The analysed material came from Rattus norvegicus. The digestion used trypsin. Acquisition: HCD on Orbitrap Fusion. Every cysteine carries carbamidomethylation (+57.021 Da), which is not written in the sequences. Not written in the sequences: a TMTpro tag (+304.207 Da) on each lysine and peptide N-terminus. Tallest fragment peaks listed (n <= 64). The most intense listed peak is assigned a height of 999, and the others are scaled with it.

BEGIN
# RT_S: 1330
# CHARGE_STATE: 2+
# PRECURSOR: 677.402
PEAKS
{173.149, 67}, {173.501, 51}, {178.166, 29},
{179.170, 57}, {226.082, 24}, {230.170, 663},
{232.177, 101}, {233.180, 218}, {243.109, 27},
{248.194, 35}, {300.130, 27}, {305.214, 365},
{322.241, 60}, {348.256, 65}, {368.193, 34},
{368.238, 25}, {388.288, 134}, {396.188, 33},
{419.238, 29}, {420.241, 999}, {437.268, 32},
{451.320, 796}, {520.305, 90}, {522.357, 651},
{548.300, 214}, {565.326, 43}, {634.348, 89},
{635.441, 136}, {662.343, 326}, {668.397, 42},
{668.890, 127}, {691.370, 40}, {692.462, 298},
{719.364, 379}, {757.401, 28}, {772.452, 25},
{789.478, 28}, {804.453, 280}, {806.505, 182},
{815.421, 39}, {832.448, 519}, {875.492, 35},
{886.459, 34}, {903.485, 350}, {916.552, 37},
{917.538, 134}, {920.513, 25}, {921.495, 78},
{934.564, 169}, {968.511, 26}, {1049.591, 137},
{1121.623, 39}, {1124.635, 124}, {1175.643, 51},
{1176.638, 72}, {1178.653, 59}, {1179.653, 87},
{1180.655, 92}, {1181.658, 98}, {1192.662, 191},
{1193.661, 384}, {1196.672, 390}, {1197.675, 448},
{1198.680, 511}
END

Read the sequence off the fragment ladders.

Precursor (2+) at m/z 677.402: neutral mass 1352.789 Da.

y ions, from the C-terminus, starting at water plus a proton (19.018):
y1 451.320: +432.302 = K(+304.21)
y2 522.357: +71.037 = A
y3 635.441: +113.084 = L/I
y4 692.462: +57.021 = G
y5 806.505: +114.043 = N
y6 934.564: +128.059 = Q
Between the last y ion and the whole peptide (MH+): 419.23 = D with the terminal +304.21

b series (read from the N-terminus; start 1.007, a proton):
b1 420.241: +419.234 = D with the terminal +304.21
b2 548.300: +128.059 = Q
b3 662.343: +114.043 = N
b4 719.364: +57.021 = G
b5 832.448: +113.084 = L/I
b6 903.485: +71.037 = A
Last b ion to whole peptide (MH+, less water): 432.30 = K(+304.21)

The sequence assigned to this spectrum is DQNGLAK, and its computed mass is 1352.791 Da. The mass differences alone cannot distinguish L from I.

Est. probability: 0.99
Fragment matches: 451.320 = y1; 522.357 = y2; 635.441 = y3; 692.462 = y4; 806.505 = y5; 934.564 = y6; 420.241 = b1; 548.300 = b2; 662.343 = b3; 719.364 = b4; 832.448 = b5; 903.485 = b6; 789.478 = y5-NH3; 917.538 = y6-NH3; 815.421 = b5-NH3; 886.459 = b6-NH3; 520.305 = a2; 634.348 = a3; 691.370 = a4; 804.453 = a5; 875.492 = a6; 668.397 = p-H2O^2; 668.890 = p-NH3^2; 243.109 = internal QN; 300.130 = internal QNG; 305.214 = intact tag